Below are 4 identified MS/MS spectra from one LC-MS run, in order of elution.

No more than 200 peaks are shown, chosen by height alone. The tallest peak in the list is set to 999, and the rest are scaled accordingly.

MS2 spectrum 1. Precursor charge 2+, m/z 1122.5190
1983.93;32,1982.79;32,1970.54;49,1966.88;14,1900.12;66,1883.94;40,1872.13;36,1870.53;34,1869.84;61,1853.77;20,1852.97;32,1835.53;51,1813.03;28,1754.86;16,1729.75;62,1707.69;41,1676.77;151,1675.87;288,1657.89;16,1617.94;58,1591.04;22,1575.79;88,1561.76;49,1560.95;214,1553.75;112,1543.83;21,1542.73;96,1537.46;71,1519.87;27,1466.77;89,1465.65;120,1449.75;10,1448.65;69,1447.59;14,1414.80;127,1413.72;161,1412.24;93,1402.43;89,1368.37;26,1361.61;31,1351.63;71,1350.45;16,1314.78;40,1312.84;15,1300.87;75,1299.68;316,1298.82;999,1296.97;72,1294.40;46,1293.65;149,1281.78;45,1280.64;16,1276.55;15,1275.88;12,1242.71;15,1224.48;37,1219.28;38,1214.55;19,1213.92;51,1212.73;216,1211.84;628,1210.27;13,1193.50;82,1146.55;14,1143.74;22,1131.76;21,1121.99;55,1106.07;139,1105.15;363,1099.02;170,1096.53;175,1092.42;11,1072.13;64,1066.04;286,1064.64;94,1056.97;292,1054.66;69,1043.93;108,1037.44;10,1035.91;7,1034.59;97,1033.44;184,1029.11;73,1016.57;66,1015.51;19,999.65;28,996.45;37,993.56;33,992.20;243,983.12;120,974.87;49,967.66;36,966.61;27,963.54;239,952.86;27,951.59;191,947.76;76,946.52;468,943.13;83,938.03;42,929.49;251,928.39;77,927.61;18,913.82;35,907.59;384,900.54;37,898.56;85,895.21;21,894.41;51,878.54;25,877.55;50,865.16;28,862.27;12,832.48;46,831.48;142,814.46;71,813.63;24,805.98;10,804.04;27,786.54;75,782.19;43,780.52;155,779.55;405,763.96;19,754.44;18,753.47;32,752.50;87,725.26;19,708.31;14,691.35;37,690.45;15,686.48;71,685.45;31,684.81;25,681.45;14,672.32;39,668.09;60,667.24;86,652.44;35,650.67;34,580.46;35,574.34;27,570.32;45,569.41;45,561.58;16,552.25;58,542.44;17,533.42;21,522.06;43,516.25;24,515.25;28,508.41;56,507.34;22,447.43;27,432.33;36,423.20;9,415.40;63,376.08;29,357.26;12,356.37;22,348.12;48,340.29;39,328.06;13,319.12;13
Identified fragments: b4-NH3 415.40, b4 432.33, b5-NH3 552.25, b5 569.41, y7 779.55, y7 13C 780.52, b7-NH3 814.46, b7 831.48, b7 13C 832.48, y8-NH3 877.55, y8-NH3 13C 878.54, b8-NH3 929.49, b8 946.52, y9 951.59, y17^2 963.54, y18-H2O^2 or b18-H2O^2 983.12, y18^2 or b18^2 992.20, b9-H2O 1015.51, b9-NH3 1016.57, b9 1033.44, b9 13C 1034.59, y11 1211.84, y11 13C 1212.73, y12-NH3 1281.78, b11 1293.65, y12 1298.82, y12 13C 1299.68, y13 1413.72, y13 13C 1414.80, b13-NH3 1448.65, b13-NH3 13C 1449.75, b13 1465.65, b13 13C 1466.77, y14-H2O 1542.73, y14 1560.95, y14 13C 1561.76, b15-H2O 1575.79, y15-H2O 1657.89, y15 1675.87, y15 13C 1676.77, y16 1813.03, b17-NH3 1852.97, b17 1869.84
Putative peptide: NFGLHDFDSPYGDAGLYLSR (confidence 99%)

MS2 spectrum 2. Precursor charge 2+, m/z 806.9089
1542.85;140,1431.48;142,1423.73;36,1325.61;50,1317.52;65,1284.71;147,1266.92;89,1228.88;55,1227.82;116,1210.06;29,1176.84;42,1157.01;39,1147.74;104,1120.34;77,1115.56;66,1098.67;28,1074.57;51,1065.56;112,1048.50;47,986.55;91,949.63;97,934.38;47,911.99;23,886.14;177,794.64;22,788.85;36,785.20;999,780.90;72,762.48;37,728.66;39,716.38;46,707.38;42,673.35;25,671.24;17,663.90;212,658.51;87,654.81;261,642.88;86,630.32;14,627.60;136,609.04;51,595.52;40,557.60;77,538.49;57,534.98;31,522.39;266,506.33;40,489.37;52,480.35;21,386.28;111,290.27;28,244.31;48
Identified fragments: y3 386.28, b5-H2O 480.35, b6 or y6 627.60, a7 728.66, y9 or b9 986.55, y10 1115.56, b12 1227.82, b12 13C 1228.88, b13-H2O 1266.92, b13 1284.71
Putative peptide: IVLTAEETEGALGFY (confidence 90%)

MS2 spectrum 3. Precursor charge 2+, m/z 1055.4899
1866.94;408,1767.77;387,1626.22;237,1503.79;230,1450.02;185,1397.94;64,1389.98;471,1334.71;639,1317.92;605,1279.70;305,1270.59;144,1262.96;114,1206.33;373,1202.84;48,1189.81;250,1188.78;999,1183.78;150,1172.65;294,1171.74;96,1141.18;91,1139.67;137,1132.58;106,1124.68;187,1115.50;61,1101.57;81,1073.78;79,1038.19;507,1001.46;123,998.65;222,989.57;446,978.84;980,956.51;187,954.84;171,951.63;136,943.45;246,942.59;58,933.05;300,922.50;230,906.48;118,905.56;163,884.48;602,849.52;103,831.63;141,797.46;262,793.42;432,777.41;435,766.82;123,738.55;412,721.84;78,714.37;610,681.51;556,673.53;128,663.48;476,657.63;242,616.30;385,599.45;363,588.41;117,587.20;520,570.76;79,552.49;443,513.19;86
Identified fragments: b6 793.42, y8 831.63, b7-NH3 905.56, b7-NH3 13C 906.48, b7 922.50, b8-H2O 1001.46, y10-H2O 1073.78, b9-NH3 1115.50, b9 1132.58, y11-NH3 1171.74, y11 1188.78, y11 13C 1189.81, b10 1279.70, y12 1317.92, y13 1503.79, b15 1767.77, b16 1866.94
Putative peptide: NFC[Carbamidomethyl]ANWEPIFSTNSVVQP (confidence 90%)

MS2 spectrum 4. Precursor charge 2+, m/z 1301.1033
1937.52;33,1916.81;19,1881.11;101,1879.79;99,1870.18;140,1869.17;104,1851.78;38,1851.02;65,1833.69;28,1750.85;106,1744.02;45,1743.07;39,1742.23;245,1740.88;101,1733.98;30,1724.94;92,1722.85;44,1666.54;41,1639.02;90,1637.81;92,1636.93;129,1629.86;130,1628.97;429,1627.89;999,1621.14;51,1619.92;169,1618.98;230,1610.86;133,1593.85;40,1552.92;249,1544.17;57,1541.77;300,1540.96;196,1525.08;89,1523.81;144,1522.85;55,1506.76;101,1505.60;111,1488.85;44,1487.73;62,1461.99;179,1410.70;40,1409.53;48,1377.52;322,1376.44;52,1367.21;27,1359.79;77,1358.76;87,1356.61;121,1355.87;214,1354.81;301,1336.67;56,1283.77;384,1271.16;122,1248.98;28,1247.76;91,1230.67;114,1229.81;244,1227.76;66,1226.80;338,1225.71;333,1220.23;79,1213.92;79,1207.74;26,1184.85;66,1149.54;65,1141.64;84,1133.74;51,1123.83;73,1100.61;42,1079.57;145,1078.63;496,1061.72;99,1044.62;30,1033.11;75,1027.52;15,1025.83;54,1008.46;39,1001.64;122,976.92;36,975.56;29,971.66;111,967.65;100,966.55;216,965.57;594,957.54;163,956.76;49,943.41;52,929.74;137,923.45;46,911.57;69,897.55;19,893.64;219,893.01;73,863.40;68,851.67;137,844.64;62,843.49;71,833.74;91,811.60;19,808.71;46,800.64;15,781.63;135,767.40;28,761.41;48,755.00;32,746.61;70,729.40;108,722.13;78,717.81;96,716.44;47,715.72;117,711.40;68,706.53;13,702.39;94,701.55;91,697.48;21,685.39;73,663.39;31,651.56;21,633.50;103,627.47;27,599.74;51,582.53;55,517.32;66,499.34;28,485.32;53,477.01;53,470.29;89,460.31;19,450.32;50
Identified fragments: y4 460.31, b7-NH3 716.44, b8-H2O 843.49, b9-NH3 957.54, y8 965.57, y8 13C 966.55, b10-NH3 1044.62, b10 1061.72, y9 1078.63, y9 13C 1079.57, y10-H2O 1207.74, y10 1225.71, b11-H2O 1229.81, b11 1247.76, y11-H2O 1336.67, y11 1354.81, y11 13C 1355.87, b12-H2O 1358.76, y12-H2O 1522.85, b13 1523.81, y12 1540.96, y13-NH3 1610.86, b14-H2O 1618.98, y13 1627.89, y13 13C 1628.97, b14 1636.93, b14 13C 1637.81, b15-NH3 1733.98, y14 1740.88, b15 1750.85, y15-H2O 1851.02
Putative peptide: LDATNAFQLSWEFLNEFDDVAR (confidence 90%)

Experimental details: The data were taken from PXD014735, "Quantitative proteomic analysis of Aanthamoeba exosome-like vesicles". Origin (species): Acanthamoeba castellanii. Experimental condition: strain: ATCC 30010; material: extracellular vesicles from culture supernatant; medium: PYG medium (proteose peptone yeast extract glucose); extract: exosome-like vesicle protein, trypsin digest, desalted. Protease for the digest: trypsin. Instrument: LTQ Orbitrap; fragmentation: CID. The fragment scans are low resolution (about ±0.5 m/z).